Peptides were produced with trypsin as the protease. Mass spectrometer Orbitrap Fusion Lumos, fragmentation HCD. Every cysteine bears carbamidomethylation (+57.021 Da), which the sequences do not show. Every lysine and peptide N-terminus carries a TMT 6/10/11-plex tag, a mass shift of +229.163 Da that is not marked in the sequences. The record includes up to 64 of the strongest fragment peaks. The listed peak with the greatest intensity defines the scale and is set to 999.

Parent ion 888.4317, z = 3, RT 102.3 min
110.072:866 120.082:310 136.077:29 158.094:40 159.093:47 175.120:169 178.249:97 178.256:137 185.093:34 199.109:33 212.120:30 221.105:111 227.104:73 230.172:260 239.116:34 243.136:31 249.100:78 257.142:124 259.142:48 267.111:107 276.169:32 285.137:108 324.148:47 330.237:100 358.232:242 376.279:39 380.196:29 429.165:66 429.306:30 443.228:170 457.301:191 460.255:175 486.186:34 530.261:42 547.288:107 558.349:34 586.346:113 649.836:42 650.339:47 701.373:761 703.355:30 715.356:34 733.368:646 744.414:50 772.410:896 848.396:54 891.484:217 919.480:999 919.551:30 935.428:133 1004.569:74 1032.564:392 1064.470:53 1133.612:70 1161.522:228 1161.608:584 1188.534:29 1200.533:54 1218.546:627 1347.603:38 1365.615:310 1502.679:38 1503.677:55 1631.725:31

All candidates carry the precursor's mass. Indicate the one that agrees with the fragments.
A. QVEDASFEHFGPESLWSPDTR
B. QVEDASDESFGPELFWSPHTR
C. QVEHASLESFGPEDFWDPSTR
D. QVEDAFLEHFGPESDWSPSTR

Candidate D: QVEDAFLEHFGPESDWSPSTR.

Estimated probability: 99%
Ions assigned: imm. H 110.072 | imm. F 120.082 | y1-17 158.094 | imm. W 159.093 | y1 175.120 | int. SP 185.093 | int. PE-28 199.109 | int. PE 227.104 | tag ion 230.172 | int. EH-28 239.116 | int. LE 243.136 | int. EH-18 249.100 | int. HF-28 257.142 | y2-17 259.142 | int. EH 267.111 | y2 276.169 | int. HF 285.137 | a1 330.237 | b1 358.232 | int. LEH 380.196 | int. PESD 429.165 | a2 429.306 | y4-17 443.228 | b2 457.301 | y4 460.255 | y5-17 530.261 | y5 547.288 | a3 558.349 | b3 586.346 | b9^2 649.836 | b9^2 13C 650.339 | b4 701.373 | y6-18 715.356 | y6 733.368 | a5 744.414 | b5 772.410 | y7 848.396 | a6 891.484 | b6 919.480 | y8 935.428 | a7 1004.569 | b7 1032.564 | y9 1064.470 | a8 1133.612 | y10 1161.522 | b8 1161.608 | y11-18 1200.533 | y11 1218.546 | y12-18 1347.603 | y12 1365.615 | y13 1502.679 | y13 13C 1503.677 | y14 1631.725